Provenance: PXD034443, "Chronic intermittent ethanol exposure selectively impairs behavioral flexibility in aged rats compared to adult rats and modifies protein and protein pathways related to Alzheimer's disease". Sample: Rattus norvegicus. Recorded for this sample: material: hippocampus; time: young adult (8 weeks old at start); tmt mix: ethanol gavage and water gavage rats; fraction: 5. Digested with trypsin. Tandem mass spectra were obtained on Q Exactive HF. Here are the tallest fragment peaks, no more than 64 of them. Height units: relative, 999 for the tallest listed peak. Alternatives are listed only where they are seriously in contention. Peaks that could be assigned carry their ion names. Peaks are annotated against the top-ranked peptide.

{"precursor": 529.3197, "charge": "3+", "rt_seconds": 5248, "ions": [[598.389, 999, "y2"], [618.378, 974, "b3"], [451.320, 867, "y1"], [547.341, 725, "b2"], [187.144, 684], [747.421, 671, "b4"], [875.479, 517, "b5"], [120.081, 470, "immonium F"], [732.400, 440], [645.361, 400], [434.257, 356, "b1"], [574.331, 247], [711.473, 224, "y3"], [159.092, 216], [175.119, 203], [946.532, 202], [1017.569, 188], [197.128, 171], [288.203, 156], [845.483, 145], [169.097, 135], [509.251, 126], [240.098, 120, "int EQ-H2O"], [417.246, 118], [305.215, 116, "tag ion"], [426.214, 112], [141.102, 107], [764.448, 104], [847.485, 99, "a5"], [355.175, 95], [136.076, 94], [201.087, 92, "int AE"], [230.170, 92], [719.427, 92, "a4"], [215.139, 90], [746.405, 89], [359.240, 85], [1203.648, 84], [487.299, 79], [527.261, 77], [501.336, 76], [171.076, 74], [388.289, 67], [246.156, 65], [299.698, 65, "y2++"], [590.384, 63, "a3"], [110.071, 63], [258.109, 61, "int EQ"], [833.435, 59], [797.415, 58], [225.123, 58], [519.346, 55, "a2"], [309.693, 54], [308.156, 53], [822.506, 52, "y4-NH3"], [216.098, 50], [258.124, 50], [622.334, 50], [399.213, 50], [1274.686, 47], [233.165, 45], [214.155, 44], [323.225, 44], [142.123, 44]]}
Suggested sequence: [TMTpro]-ELAEQLFK[TMTpro] (confidence 99%)
Modifications: a TMTpro tag on the N-terminus and a TMTpro tag on K8
Error: +0.0 ppm
Explained intensity: 54%
Bond coverage: 7 of 7
Observed mass: 1584.937 Da
Residues the ladder does not order: none